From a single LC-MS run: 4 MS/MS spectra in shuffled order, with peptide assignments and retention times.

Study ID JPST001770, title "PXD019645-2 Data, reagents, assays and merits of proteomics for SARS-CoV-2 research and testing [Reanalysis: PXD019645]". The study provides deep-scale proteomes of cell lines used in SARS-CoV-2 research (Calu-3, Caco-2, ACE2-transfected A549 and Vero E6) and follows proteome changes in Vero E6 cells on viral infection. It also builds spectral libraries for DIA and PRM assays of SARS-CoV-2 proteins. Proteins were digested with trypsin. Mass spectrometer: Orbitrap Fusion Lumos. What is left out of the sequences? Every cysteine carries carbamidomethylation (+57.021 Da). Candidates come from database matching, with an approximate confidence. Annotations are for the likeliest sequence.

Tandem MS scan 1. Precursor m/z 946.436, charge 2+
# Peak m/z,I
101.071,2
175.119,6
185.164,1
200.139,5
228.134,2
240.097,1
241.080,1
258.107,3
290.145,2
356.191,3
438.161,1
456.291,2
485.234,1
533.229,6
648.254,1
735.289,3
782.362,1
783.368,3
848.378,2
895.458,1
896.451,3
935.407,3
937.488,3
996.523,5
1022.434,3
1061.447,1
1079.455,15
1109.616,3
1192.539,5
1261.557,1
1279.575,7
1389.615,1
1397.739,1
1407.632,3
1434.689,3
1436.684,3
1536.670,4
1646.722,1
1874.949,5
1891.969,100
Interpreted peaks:
* 175.119 = y(1)
* 290.145 = y(2)
* 533.229 = y(4)
* 648.254 = y(5)
* 735.289 = y(6)
* 848.378 = y(7)
* 935.407 = y(8)
* 1022.434 = y(9)
* 1079.455 = y(10)
* 1192.539 = y(11)
* 1279.575 = y(12)
* 1407.632 = y(13)
* 1536.670 = y(14)
* 228.134 = b(2)
* 356.191 = b(3)
* 485.234 = b(4)
* 1061.447 = y(10)-H2O
* 1261.557 = y(12)-H2O
* 1389.615 = y(13)-H2O
* 1646.722 = y(15)-H2O
* 200.139 = a(2)
* 101.071 = immonium Q
Plausible peptides:
#1 NLQEQSLGSSLSDNEDR (99%)
RT: 8.5 min

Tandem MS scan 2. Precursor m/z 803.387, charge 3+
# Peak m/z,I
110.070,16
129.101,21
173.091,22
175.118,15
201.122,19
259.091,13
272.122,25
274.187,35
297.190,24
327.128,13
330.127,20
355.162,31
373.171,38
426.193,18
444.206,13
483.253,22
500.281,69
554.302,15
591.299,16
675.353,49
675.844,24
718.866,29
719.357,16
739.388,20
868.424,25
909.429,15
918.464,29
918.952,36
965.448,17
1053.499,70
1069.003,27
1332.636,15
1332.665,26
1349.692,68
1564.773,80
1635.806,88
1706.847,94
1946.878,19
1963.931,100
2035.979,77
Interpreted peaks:
* 554.302 = y(5)
* 868.424 = y(8)
* 1053.499 = y(10)
* 591.299 = y(11)++
* 1349.692 = y(13)
* 675.353 = y(13)++
* 718.866 = y(14)++
* 1564.773 = y(16)
* 1635.806 = y(17)
* 1706.847 = y(18)
* 918.464 = y(19)++
* 2035.979 = y(21)
* 1069.003 = y(22)++
* 272.122 = b(3)
* 373.171 = b(4)
* 444.206 = b(5)
* 129.101 = y(1)-H2O
* 965.448 = y(9)-NH3
* 1332.665 = y(13)-NH3
* 909.429 = y(19)-H2O++
* 355.162 = b(4)-H2O
* 426.193 = b(5)-H2O
* 173.091 = internal TA
* 201.122 = internal VT
* 259.091 = internal EE
* 297.190 = internal PAK
* 330.127 = internal AEE
* 110.070 = immonium H
Plausible peptides:
#1 GDVTAEEAAGASPAKANGQENGHVK (99%)
RT: 4.7 min

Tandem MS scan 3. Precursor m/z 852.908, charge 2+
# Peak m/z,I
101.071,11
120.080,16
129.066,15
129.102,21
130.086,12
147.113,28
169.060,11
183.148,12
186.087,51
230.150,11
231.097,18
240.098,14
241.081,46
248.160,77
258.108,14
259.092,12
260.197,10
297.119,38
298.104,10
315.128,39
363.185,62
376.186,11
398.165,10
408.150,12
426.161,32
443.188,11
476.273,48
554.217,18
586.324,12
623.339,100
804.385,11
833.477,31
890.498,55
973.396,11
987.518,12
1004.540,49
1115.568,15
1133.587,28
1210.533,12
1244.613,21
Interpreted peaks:
* 147.113 = y(1)
* 248.160 = y(2)
* 363.185 = y(3)
* 476.273 = y(4)
* 623.339 = y(5)
* 833.477 = y(7)
* 890.498 = y(8)
* 1004.540 = y(9)
* 1133.587 = y(10)
* 259.092 = b(2)
* 129.102 = y(1)-H2O
* 130.086 = y(1)-NH3
* 230.150 = y(2)-H2O
* 987.518 = y(9)-NH3
* 1115.568 = y(10)-H2O
* 1244.613 = y(11)-NH3
* 241.081 = b(2)-H2O
* 298.104 = b(3)-H2O
* 426.161 = b(4)-H2O
* 554.217 = b(5)-H2O
* 231.097 = a(2)
* 186.087 = internal GQ
* 240.098 = internal QE-H2O
* 258.108 = internal QE
* 297.119 = internal EGQ-H2O
* 315.128 = internal EGQ
* 376.186 = internal FLD
* 398.165 = internal ENGP
* 443.188 = internal EGQQ
* 586.324 = internal PIFLD
* 101.071 = immonium Q
* 120.080 = immonium F
Plausible peptides:
#1 EEGQQENGPIFLDTK (99%)
RT: 10.4 min

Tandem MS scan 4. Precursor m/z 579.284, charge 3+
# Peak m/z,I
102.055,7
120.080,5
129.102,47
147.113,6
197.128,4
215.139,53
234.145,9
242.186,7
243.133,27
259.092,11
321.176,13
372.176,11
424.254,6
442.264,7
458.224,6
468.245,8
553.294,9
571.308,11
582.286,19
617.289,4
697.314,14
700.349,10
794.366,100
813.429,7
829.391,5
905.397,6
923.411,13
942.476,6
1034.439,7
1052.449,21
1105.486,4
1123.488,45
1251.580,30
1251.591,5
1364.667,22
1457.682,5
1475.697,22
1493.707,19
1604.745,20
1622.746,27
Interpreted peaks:
* 147.113 = y(1)
* 234.145 = y(2)
* 321.176 = y(3)
* 468.245 = y(4)
* 582.286 = y(5)
* 697.314 = y(6)
* 794.366 = y(7)
* 923.411 = y(8)
* 1052.449 = y(9)
* 1123.488 = y(10)
* 1251.580 = y(11)
* 1364.667 = y(12)
* 1493.707 = y(13)
* 1622.746 = y(14)
* 243.133 = b(2)
* 372.176 = b(3)
* 813.429 = b(7)
* 942.476 = b(8)
* 129.102 = y(1)-H2O
* 905.397 = y(8)-H2O
* 1034.439 = y(9)-H2O
* 1105.486 = y(10)-H2O
* 617.289 = y(11)-H2O++
* 1475.697 = y(13)-H2O
* 1604.745 = y(14)-H2O
* 215.139 = a(2)
* 242.186 = internal LK
* 259.092 = internal EE
* 442.264 = internal ELKA
* 458.224 = internal KAEE
* 102.055 = immonium E
* 120.080 = immonium F
Plausible peptides:
#1 LEELKAEEPDNFSSK (99%)
RT: 7.6 min